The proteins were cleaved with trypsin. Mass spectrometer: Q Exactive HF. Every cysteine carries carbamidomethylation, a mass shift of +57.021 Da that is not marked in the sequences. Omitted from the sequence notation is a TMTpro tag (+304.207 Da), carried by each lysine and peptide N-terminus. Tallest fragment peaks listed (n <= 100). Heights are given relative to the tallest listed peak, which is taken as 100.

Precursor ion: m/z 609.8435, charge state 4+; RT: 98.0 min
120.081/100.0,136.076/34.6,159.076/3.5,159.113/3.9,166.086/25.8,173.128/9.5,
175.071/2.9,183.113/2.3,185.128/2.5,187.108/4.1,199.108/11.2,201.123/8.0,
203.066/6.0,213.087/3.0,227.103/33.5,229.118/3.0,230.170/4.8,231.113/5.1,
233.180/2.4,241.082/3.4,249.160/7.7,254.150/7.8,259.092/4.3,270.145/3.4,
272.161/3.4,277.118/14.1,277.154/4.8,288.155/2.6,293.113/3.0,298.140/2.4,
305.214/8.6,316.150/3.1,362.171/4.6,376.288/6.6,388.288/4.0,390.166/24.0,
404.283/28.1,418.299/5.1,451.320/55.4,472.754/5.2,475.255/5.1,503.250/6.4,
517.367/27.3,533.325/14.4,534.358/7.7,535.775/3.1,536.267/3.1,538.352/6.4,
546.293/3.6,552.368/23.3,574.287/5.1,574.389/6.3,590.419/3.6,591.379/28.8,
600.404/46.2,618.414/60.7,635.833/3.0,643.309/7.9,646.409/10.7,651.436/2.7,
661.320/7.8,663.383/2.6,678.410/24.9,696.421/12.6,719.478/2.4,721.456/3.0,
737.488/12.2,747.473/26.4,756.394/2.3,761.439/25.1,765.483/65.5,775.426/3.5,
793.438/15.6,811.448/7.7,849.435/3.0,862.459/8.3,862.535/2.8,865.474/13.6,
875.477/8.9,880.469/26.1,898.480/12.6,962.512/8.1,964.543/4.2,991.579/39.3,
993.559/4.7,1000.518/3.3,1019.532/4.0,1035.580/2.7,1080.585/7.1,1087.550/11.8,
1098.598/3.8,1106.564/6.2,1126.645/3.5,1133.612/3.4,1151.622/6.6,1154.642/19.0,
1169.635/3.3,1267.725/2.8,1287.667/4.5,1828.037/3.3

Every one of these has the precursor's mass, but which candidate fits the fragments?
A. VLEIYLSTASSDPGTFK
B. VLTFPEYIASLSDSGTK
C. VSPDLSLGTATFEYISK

Option: B; peptide: VLTFPEYIASLSDSGTK.

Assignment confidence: secure
Identified fragments:
120.081 → imm F
136.076 → imm Y
159.076 → internal AS
173.128 → internal SL-CO
175.071 → internal SD-CO
183.113 → internal SL-H2O
185.128 → internal IA
199.108 → internal PE-CO
201.123 → internal SL
203.066 → internal SD
227.103 → internal PE
249.160 → internal YI-CO
254.150 → internal IAS-H2O
270.145 → internal SLS-H2O
272.161 → internal IAS
277.154 → internal YI
288.155 → internal SLS
293.113 → internal EY
298.140 → internal LSD-H2O
305.214 → whole tag
316.150 → internal LSD
376.288 → a1
390.166 → internal PEY
404.283 → b1
451.320 → y1
503.250 → internal PEYI
517.367 → b2
534.358 → y2-H2O
552.368 → y2
574.287 → internal PEYIA
590.419 → a3
591.379 → y3-H2O
600.404 → b3-H2O
618.414 → b3
661.320 → internal PEYIAS
678.410 → y4-H2O
696.421 → y4
737.488 → a4
747.473 → b4-H2O
765.483 → b4
793.438 → y5-H2O
811.448 → y5
862.535 → b5
880.469 → y6-H2O
898.480 → y6
991.579 → b6
993.559 → y7-H2O
1080.585 → y8-H2O
1098.598 → y8
1126.645 → a7
1151.622 → y9-H2O
1154.642 → b7
1169.635 → y9
1267.725 → b8